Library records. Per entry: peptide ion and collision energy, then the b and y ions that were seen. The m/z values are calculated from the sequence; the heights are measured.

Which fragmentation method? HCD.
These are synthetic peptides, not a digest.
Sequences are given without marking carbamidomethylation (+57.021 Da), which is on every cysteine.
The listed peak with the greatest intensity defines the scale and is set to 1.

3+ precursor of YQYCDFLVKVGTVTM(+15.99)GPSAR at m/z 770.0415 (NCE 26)
175.1190;0.03 y1+
292.1292;0.53 b2+
430.2408;0.02 y4+
455.1925;0.08 b3+
487.2623;0.07 y5+
610.3268;0.15 y12++
634.2977;0.08 y6+
659.8610;0.07 y13++
716.4030;0.03 y14++
735.3454;0.14 y7+
789.9373;0.13 y15++
834.4138;0.05 y8+
847.4507;0.12 y16++
927.4661;0.28 y17++
935.4615;0.07 y9+
992.4830;0.19 y10+
1008.9977;1.00 y18++
1073.0270;0.07 y19++
1089.4709;0.03 b8+
1091.5514;0.11 y11+

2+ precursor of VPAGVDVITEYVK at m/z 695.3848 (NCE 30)
147.1128;0.07 y1+
197.1284;0.14 b2+
246.1812;0.04 y2+
268.1656;0.06 b3+
325.1870;0.14 b4+
409.2445;0.05 y3+
424.2554;0.05 b5+
538.2871;0.03 y4+
539.2824;0.07 b6+
597.3243;0.01 y11++
638.3508;0.02 b7+
639.3348;0.10 y5+
645.8506;1.00 y12++
751.4349;0.01 b8+
752.4189;0.10 y6+
851.4873;0.08 y7+
852.4825;0.03 b9+
966.5142;0.25 y8+
981.5251;0.03 b10+
1065.5826;0.05 y9+
1122.6041;0.23 y10+
1144.5885;0.03 b11+
1193.6412;0.25 y11+
1243.6569;0.01 b12+
1290.6940;0.05 y12+

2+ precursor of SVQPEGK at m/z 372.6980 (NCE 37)
147.1128;0.28 y1+
187.1077;0.37 b2+
204.1343;1.00 y2+
315.1663;0.58 b3+
333.1768;0.27 y3+
430.2296;0.50 y4+
541.2617;0.58 b5+
558.2882;0.01 y5+

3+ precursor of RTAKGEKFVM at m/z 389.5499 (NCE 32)
150.0583;1.00 y1+
165.1002;0.02 b3++
249.1267;0.09 y2+
257.6584;0.06 b5++
258.1561;0.46 b2+
329.1932;0.62 b3+
386.2272;0.59 b7++
457.2881;0.19 b4+
459.7614;0.56 b8++
509.2956;0.25 b9++
514.3096;0.12 b5+
524.2901;0.05 y4+
643.3522;0.33 b6+
710.3542;0.03 y6+
771.4471;0.19 b7+
918.5156;0.03 b8+

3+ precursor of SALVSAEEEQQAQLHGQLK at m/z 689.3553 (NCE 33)
147.1128;0.51 y1+
159.0764;0.54 b2+
260.1969;0.16 y2+
272.1605;1.00 b3+
371.2289;0.16 b4+
445.2769;0.23 y4+
582.3358;0.41 y5+
640.3413;0.24 y11++
695.4199;0.15 y6+
704.8626;0.16 y12++
804.9025;0.24 y14++
823.4785;0.17 y7+
848.4185;0.70 y15++
894.5156;0.42 y8+
897.9527;0.25 y16++
1022.5742;0.14 y9+
1150.6327;0.17 y10+
1279.6753;0.16 y11+

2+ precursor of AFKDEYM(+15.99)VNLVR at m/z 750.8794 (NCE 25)
175.1190;0.16 y1+
219.1128;0.06 b2+
274.1874;0.07 y2+
347.2078;0.07 b3+
387.2714;0.05 y3+
462.2347;0.19 b4+
501.3144;0.14 y4+
591.2773;0.14 b5+
600.3828;0.12 y5+
614.2894;0.01 b10++
641.8267;1.00 y10++
663.8235;0.01 b11++
715.3608;0.21 y11++
747.4182;0.18 y6+
754.3406;0.08 b6+
901.3760;0.03 b7+
910.4815;0.25 y7+
1000.4445;0.05 b8+
1039.5240;0.20 y8+
1114.4874;0.02 b9+
1154.5510;0.53 y9+
1227.5714;0.03 b10+
1282.6460;0.09 y10+
1326.6399;0.06 b11+

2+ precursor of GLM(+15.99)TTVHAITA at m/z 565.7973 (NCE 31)
171.1128;0.37 b2+
191.1026;1.00 y2+
304.1867;0.03 y3+
318.1482;0.20 b3+
375.2238;0.01 y4+
378.6891;0.10 b7++
414.2076;0.13 b8++
419.1959;0.03 b4+
470.7497;0.01 b9++
480.7446;0.02 y9++
512.2827;0.21 y5+
520.2436;0.03 b5+
521.2735;0.02 b10++
537.2866;0.03 y10++
611.3511;0.07 y6+
619.3120;0.02 b6+
712.3988;0.10 y7+
756.3709;0.08 b7+
813.4465;0.28 y8+
827.4080;0.45 b8+
940.4921;0.29 b9+
960.4819;0.24 y9+
1041.5398;0.01 b10+

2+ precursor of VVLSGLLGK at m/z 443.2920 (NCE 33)
147.1128;0.32 y1+
199.1441;0.52 b2+
204.1343;0.34 y2+
317.2183;0.31 y3+
487.3239;0.15 y5+
574.3559;0.46 y6+
687.4399;1.00 y7+
786.5084;0.14 y8+

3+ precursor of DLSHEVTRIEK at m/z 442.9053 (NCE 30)
147.1128;0.17 y1+
229.1183;0.25 b2+
276.1554;0.01 y2+
316.1503;0.02 b3+
373.2320;0.03 y6++
389.2395;0.01 y3+
437.7533;0.10 y7++
453.2092;0.05 b4+
469.7382;0.06 b8++
506.2827;0.50 y8++
526.2802;0.03 b9++
545.3406;0.04 y4+
549.7988;1.00 y9++
582.2518;0.02 b5+
590.8015;0.09 b10++
606.3408;0.02 y10++
646.3882;0.13 y5+
745.4567;0.28 y6+
874.4993;0.46 y7+

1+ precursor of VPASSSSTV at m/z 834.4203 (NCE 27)
197.1284;0.18 b2+
219.1339;0.03 y2+
268.1656;0.10 b3+
306.1660;0.04 y3+
355.1976;0.33 b4+
393.1980;0.02 y4+
442.2296;0.31 b5+
480.2300;0.06 y5+
529.2617;0.32 b6+
567.2620;0.34 y6+
616.2937;0.39 b7+
638.2991;0.08 y7+
717.3414;0.54 b8+
735.3519;1.00 y8+

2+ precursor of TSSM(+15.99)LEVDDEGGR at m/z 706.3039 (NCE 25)
175.1190;0.02 y1+
189.0870;0.08 b2+
232.1404;0.03 y2+
276.1190;0.05 b3+
289.1619;0.12 y3+
418.2045;0.15 y4+
423.1544;0.19 b4+
533.2314;0.17 y5+
536.2385;0.17 b5+
568.7480;0.14 y10++
612.2640;0.51 y11++
648.2584;0.68 y6+
655.7801;0.09 y12++
665.2811;0.21 b6+
747.3268;0.83 y7+
764.3495;0.10 b7+
876.3694;1.00 y8+
879.3764;0.03 b8+
989.4534;0.73 y9+
994.4034;0.02 b9+
1123.4459;0.01 b10+
1136.4888;0.12 y10+
1223.5209;0.16 y11+

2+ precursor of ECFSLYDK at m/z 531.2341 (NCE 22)
147.1128;0.10 y1+
262.1397;0.57 y2+
290.0805;0.25 b2+
386.6974;0.15 y6++
425.2031;0.99 y3+
437.1489;0.04 b3+
466.7128;0.09 y7++
524.1810;0.01 b4+
538.2871;0.47 y4+
625.3192;0.98 y5+
637.2650;0.02 b5+
772.3876;1.00 y6+
800.3284;0.01 b6+
915.3553;0.01 b7+
932.4182;0.03 y7+

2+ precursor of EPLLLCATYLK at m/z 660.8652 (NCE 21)
147.1128;0.12 y1+
227.1026;0.02 b2+
260.1969;0.08 y2+
340.1867;0.03 b3+
378.1915;0.01 y6++
423.2602;0.11 y3+
434.7335;0.03 y7++
453.2708;0.06 b4+
491.2755;0.10 y8++
524.3079;0.10 y4+
547.8176;0.21 y9++
566.3548;0.05 b5+
595.3450;0.18 y5+
596.3439;0.09 y10++
726.3855;0.01 b6+
755.3756;1.00 y6+
797.4226;0.01 b7+
868.4597;0.79 y7+
898.4703;0.01 b8+
981.5438;0.15 y8+
1061.5336;0.01 b9+
1094.6278;0.06 y9+
1174.6177;0.01 b10+